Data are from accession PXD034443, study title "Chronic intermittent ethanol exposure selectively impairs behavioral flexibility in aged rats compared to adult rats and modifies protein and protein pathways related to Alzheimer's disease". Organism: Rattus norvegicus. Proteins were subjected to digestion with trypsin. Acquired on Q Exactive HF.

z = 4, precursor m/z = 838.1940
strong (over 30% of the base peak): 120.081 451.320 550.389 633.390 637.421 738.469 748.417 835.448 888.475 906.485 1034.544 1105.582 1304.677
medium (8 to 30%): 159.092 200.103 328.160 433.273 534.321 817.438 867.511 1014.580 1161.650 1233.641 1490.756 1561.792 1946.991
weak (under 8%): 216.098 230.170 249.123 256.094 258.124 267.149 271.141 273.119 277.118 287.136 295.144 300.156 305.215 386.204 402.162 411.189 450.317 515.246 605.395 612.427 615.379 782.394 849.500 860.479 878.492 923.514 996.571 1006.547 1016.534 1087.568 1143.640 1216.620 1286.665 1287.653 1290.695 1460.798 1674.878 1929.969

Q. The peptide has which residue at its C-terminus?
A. Lysine [K].

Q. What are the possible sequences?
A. (tmtpro)-QTVDSAQAQAWALSQGLEFFETSVK(tmtpro) (confidence 99%)

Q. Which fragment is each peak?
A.
451.32  y1 +K(tmtpro)
550.39  y2 +V
637.42  y3 +S
738.47  y4 +T
867.51  y5 +E
1014.58  y6 +F
1161.65  y7 +F
1290.70  y8 +E
1460.80  y10 +GL
433.27  b1 +(tmtpro)-Q
534.32  b2 +T
633.39  b3 +V
748.42  b4 +D
835.45  b5 +S
906.49  b6 +A
1034.54  b7 +Q
1105.58  b8 +A
1233.64  b9 +Q
1304.68  b10 +A
1490.76  b11 +W
1561.79  b12 +A
1674.88  b13 +L
1946.99  b16 +SQG
849.50  y5-H2O
996.57  y6-H2O
1143.64  y7-H2O
615.38  b3-H2O
817.44  b5-H2O
888.48  b6-H2O
1016.53  b7-H2O
1087.57  b8-H2O
1216.62  b9-NH3
1286.67  b10-H2O
1287.65  b10-NH3
1929.97  b16-NH3
605.40  a3
878.49  a6
1006.55  a7
200.10  internal AQ
216.10  internal SQ
249.12  internal EF-CO
258.12  internal AW
267.15  internal FF-CO
271.14  internal AQA
273.12  internal SQG
277.12  internal EF
287.14  internal SAQ
295.14  internal FF
300.16  internal GLE
328.16  internal QAQ
386.20  internal LSQG
402.16  internal DSAQ
120.08  immonium F
159.09  immonium W
305.22  intact tag

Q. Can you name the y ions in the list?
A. y1, y2, y3, y4, y5, y6, y7, y8 and y10.

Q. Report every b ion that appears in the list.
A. b1, b2, b3, b4, b5, b6, b7, b8, b9, b10, b11, b12, b13 and b16.